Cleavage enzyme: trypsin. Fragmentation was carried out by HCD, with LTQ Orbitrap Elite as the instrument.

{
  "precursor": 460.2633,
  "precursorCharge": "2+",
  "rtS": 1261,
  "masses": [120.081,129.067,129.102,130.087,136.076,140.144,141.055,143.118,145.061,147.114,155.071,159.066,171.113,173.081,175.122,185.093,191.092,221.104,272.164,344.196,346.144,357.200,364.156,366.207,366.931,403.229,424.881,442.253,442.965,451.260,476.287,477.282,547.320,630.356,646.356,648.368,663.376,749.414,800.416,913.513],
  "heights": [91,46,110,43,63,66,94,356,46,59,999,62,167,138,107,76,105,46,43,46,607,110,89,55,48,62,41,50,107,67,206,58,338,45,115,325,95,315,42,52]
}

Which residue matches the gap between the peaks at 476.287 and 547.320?
With a residue mass of 71.037, alanine (A) matches the gap of 71.033.

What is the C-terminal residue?
That is arginine (R).

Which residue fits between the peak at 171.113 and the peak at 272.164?
Delta = 101.051; match: threonine (T) (residue mass 101.048).

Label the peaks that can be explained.
y1 +R 175.12 | y4 +STL 476.29 | y5 +A 547.32 | y6 +T 648.37 | y7 +T 749.41 | b2 +GL 171.11 | b3 +T 272.16 | y6-H2O 630.36 | y7-H2O++ 366.21 | a2 143.12 | precursor-H2O++ 451.26

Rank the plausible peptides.
GLTTASTLR
Confidence in the match: near certain, 99%